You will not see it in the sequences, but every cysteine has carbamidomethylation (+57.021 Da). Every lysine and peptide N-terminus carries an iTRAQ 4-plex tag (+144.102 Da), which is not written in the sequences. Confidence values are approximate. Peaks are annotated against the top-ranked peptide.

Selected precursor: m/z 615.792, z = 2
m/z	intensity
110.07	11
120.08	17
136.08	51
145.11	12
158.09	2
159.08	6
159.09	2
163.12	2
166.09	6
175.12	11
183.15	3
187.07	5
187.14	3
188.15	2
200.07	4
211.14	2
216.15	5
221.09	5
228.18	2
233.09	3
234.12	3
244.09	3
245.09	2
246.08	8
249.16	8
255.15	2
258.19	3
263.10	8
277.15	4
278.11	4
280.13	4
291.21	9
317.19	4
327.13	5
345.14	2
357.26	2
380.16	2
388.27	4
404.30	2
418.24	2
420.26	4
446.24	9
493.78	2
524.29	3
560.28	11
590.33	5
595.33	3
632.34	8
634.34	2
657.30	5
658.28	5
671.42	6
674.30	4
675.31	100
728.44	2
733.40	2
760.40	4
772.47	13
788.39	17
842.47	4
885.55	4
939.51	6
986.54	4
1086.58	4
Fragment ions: {"120.08": "imm(F)", "136.08": "imm(Y)", "145.11": "intact tag", "166.09": "y(1)", "188.15": "a(1)", "216.15": "b(1)", "244.09": "internal-EN", "249.16": "internal-IY-CO", "263.10": "y(2)-NH3", "277.15": "internal-IY", "278.11": "internal-YN", "280.13": "y(2)", "317.19": "b(2)", "327.13": "internal-TEN-H2O", "345.14": "internal-TEN", "418.24": "a(3)", "446.24": "b(3)", "560.28": "b(4)", "657.30": "b(5)-H2O", "658.28": "b(5)-NH3", "675.31": "b(5)", "760.40": "a(6)", "788.39": "b(6)"}
Putative peptide: ATENDIYNF
Match confidence: 99%
Chemical formula: C52[13C]3H79N12[15N]O19
Calculated mass: 1229.5686 Da
Explained intensity: 62%
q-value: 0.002
Measured neutral mass: 1229.569 Da
Order not shown by the fragments: none

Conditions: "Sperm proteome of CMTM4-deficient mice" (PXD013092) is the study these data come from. Derived from Mus musculus. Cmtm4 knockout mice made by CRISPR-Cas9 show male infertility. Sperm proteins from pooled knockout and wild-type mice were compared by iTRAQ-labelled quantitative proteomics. Sample details: material: sperm; itraq mix: Cmtm4 knockout and wild type. The protease here was trypsin. Instrument used: Q Exactive.